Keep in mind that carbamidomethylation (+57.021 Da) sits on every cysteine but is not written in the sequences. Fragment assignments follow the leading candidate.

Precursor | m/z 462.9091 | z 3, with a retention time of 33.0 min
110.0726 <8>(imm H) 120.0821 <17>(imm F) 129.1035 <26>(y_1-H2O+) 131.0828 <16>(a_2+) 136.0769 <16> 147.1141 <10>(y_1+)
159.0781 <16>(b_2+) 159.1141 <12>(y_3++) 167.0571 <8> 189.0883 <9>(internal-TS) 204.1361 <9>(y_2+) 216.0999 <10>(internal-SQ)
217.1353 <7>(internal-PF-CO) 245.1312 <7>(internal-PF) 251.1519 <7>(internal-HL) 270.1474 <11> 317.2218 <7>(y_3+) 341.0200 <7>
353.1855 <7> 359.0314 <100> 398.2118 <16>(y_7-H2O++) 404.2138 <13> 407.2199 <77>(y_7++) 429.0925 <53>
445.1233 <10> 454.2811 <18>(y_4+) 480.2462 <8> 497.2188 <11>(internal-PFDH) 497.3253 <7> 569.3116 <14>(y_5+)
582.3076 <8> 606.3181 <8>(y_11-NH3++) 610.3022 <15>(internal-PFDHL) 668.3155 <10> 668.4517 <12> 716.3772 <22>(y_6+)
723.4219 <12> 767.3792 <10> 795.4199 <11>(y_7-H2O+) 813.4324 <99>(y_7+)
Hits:
#1 ASQTSVPFDHLGK - near certain
Mods: none; Formula: C61H95N17O20; Mass error: +8.3 ppm; Explained intensity: 61%; Cleavages seen: 8 of 12; Organism: Homo sapiens; Precursor neutral mass: 1385.705 Da

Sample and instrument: Species: Homo sapiens. Fragmentation: HCD.